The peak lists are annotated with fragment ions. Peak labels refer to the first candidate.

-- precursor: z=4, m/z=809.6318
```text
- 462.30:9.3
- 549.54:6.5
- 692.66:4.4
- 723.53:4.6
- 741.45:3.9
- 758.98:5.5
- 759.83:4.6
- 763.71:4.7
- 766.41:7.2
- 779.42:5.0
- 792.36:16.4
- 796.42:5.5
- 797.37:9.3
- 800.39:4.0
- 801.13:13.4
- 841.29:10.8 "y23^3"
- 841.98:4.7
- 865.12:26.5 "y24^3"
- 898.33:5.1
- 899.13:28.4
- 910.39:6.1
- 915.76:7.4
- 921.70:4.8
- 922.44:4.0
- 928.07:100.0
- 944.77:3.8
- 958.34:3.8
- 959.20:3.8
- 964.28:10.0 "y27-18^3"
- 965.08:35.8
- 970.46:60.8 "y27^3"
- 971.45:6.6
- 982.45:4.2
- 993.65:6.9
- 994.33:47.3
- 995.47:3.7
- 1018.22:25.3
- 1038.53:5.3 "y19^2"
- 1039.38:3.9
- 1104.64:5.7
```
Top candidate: ANAAQSTADQAMSTANSANQKAEEANEKVER
Match probability: 0.90
Could also be: none found
Chemical formula: C127H211N43O54S; Precursor mass error: +5.4 ppm; Bond coverage: 4 of 30; Protein match: Lipoprotein (BAE27_07900, A0A1E7YZ59); Protein positions: 63-93; Protein's organism: Acidithiobacillus caldus; Measured neutral mass: 3234.498 Da

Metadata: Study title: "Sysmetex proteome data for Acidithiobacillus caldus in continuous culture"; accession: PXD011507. Derived from Acidithiobacillus caldus. Sample details: strain: DSM 8584; genome: GCF_000175575.2; setting: axenic continuous culture, 38 °C; medium: Mackintosh basal salt medium with 5 mM potassium tetrathionate, pH 2.0. Enzyme used for proteolysis: trypsin. Instrument: LTQ Orbitrap Elite (fragmentation by CID). Fragment tolerance: 0.5 m/z.